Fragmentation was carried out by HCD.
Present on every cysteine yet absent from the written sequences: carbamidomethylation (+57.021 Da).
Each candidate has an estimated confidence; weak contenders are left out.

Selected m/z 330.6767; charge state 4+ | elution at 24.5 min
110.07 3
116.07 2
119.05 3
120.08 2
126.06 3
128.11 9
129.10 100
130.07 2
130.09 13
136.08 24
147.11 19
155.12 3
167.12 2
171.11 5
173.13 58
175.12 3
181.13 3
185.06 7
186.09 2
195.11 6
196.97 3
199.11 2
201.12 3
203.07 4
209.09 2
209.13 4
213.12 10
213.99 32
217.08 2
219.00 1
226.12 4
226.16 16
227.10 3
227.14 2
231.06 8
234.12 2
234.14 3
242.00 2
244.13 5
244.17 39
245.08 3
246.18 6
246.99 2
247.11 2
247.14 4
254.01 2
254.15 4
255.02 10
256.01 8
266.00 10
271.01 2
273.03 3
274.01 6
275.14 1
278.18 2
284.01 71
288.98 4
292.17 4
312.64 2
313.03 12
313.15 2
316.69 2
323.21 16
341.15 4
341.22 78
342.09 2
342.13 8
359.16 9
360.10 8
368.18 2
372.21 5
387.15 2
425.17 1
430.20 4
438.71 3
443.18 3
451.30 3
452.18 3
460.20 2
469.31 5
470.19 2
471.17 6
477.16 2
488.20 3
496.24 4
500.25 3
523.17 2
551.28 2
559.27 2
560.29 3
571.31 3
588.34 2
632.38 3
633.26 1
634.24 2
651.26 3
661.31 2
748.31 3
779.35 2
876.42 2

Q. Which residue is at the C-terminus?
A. K, that is, lysine.

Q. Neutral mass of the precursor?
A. Subtract 1.00728 from the m/z and multiply the result by 4: 1318.678 Da.

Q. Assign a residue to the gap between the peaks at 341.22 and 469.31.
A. Delta = 128.09; match: lysine (K) (residue mass 128.09).

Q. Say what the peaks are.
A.
m/z 147.11: y1 +K
m/z 244.17: y2 +P
m/z 341.22: y3 +P
m/z 171.11: y3++
m/z 469.31: y4 +K
m/z 632.38: y5 +Y
m/z 316.69: y5++
m/z 496.24: y8++ +DDE
m/z 560.29: y9++ +K
m/z 201.12: b2 +SI
m/z 559.27: b5 +KDD
m/z 129.10: y1-H2O
m/z 130.09: y1-NH3
m/z 226.16: y2-H2O
m/z 227.14: y2-NH3
m/z 323.21: y3-H2O
m/z 451.30: y4-H2O
m/z 372.21: y6-H2O++
m/z 551.28: y9-H2O++
m/z 173.13: a2
m/z 342.09: internal-DDE-H2O
m/z 359.16: internal-KDD
m/z 360.10: internal-DDE
m/z 488.20: internal-KDDE
m/z 523.17: internal-DDEY
m/z 136.08: Imm-Y

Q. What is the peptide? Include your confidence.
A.
1) SIKDDEYKPPK [high, 99%]